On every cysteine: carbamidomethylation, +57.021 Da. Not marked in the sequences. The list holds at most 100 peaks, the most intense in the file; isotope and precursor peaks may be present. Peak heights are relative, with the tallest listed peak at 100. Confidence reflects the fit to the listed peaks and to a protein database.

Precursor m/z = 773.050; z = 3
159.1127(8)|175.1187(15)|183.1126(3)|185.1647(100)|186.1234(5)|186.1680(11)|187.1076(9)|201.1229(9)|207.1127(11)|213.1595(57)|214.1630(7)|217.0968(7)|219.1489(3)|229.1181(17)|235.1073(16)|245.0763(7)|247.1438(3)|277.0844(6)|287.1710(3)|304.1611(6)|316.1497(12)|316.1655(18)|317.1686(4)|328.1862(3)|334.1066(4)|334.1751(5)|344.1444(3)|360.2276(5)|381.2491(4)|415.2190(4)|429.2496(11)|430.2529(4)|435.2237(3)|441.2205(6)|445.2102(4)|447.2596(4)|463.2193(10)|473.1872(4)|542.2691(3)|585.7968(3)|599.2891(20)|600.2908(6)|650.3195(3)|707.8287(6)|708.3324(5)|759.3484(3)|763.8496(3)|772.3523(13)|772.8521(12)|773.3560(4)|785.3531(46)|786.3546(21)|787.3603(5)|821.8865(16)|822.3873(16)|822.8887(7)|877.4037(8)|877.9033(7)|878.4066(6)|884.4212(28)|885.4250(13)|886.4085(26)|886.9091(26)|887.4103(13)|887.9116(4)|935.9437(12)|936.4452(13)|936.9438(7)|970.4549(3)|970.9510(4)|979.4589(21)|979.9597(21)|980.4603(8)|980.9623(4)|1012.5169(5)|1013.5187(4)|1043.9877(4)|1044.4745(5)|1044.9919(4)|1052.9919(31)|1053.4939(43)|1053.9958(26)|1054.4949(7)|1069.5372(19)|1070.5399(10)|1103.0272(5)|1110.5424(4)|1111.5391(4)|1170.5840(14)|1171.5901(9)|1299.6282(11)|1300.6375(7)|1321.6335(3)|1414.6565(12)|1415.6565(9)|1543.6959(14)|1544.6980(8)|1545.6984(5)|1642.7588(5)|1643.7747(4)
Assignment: LVFSVEVEDETGKVGEGTHER
Certainty: very high
Chemical formula: C99H157N27O37
Cleavages seen: 18 of 20
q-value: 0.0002
Order taken from the database: L1-V2, G15-E16
Marked peaks: {"159.1127": "int. SV-CO", "175.1187": "y_1", "185.1647": "a_2", "186.1234": "int. GK", "186.1680": "a_2 isotope", "187.1076": "int. SV", "201.1229": "int. VE-CO", "207.1127": "int. FS-CO", "213.1595": "b_2", "214.1630": "b_2 isotope", "217.0968": "int. FS-H2O", "219.1489": "int. VF-CO", "229.1181": "int. VE", "235.1073": "int. FS", "245.0763": "int. ED", "247.1438": "int. VF", "287.1710": "int. TGK", "304.1611": "y_2", "316.1497": "int. SVE", "316.1655": "int. VFS-H2O", "317.1686": "int. VFS-H2O isotope", "328.1862": "int. VEV", "334.1751": "int. VFS", "344.1444": "int. VED", "360.2276": "b_3", "415.2190": "int. SVEV", "429.2496": "b_4-H2O", "430.2529": "b_4-H2O isotope", "441.2205": "y_3", "447.2596": "b_4", "463.2193": "int. FSVE", "473.1872": "int. EVED", "542.2691": "y_4", "585.7968": "y_11++", "599.2891": "y_5", "600.2908": "y_5 isotope", "650.3195": "y_12++", "707.8287": "y_13++", "708.3324": "y_13++ isotope", "785.3531": "y_7", "786.3546": "y_7 isotope", "787.3603": "y_7 2nd isotope", "821.8865": "y_15++", "822.3873": "y_15++ isotope", "822.8887": "y_15++ 2nd isotope", "877.4037": "y_16-H2O++", "877.9033": "y_16-H2O++ isotope", "878.4066": "y_16-H2O++ 2nd isotope", "884.4212": "y_8", "885.4250": "y_8 isotope", "886.4085": "y_16++", "886.9091": "y_16++ isotope", "887.4103": "y_16++ 2nd isotope", "887.9116": "y_16++ 3rd isotope", "935.9437": "y_17++", "936.4452": "y_17++ isotope", "936.9438": "y_17++ 2nd isotope", "970.4549": "y_18-H2O++", "970.9510": "y_18-NH3++", "979.4589": "y_18++", "979.9597": "y_18++ isotope", "980.4603": "y_18++ 2nd isotope", "980.9623": "y_18++ 3rd isotope", "1012.5169": "y_9", "1013.5187": "y_9 isotope", "1043.9877": "y_19-H2O++", "1044.4745": "y_19-NH3++", "1052.9919": "y_19++", "1053.4939": "y_19++ isotope", "1053.9958": "y_19++ 2nd isotope", "1054.4949": "y_19++ 3rd isotope", "1069.5372": "y_10", "1070.5399": "y_10 isotope", "1170.5840": "y_11", "1171.5901": "y_11 isotope", "1299.6282": "y_12", "1300.6375": "y_12 isotope", "1414.6565": "y_13", "1415.6565": "y_13 isotope", "1543.6959": "y_14", "1544.6980": "y_14 isotope", "1545.6984": "y_14 2nd isotope", "1642.7588": "y_15", "1643.7747": "y_15 isotope"}

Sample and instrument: The sample was sourced from Roseburia intestinalis L1-82. Sample conditions: strain: L1-82; genome: PRJNA30005; medium: YCFA with 0.5% acetylated galactoglucomannan; time: mid-exponential phase. The digest was prepared with trypsin. Peptides were fragmented with HCD and the spectra were recorded on Q Exactive.